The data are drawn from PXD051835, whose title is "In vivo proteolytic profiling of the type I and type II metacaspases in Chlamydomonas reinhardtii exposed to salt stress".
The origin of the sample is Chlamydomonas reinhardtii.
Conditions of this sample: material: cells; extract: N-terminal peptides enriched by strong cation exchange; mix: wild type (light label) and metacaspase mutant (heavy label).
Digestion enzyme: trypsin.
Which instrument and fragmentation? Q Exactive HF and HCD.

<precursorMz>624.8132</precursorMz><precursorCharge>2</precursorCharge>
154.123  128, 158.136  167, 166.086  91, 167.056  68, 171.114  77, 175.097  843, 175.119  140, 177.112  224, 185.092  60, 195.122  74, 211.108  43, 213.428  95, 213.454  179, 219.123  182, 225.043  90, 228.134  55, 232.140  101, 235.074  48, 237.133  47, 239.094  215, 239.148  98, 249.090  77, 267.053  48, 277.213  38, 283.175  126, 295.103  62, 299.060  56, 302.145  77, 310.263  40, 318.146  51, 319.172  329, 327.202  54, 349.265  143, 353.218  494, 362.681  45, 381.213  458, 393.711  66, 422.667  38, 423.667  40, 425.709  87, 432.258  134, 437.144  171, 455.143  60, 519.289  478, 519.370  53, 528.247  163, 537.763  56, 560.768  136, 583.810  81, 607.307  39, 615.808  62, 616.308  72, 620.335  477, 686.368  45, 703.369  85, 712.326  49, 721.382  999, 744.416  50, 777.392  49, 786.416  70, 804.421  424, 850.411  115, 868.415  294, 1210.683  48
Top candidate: (pyro)-QVGLM(ox)TTSISGR (0.99)
Modified residues: cyclisation to pyroglutamate on the N-terminus and oxidation on M5
Share of listed intensity explained: 55%
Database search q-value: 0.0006
Protein's organism: Chlamydomonas reinhardtii
Neutral mass: 1247.612 Da
Residues the ladder does not order: Q1-V2, G3-L4
Annotation:
mz,ion
175.119,y1+
232.140,y2+
319.172,y3+
432.258,y4+
519.289,y5+
620.335,y6+
721.382,y7+
868.415,y8+
211.108,b2+
381.213,b4+
528.247,b5+
302.145,y3-NH3+
703.369,y7-H2O+
804.421,y8-CH4SO+
850.411,y8-H2O+
425.709,y8-H2O++
712.326,b7-H2O+
353.218,a4+
615.808,precursor-H2O++
616.308,precursor-NH3++
171.114,GL internal
249.090,M(ox)T internal
318.146,GLM(ox) internal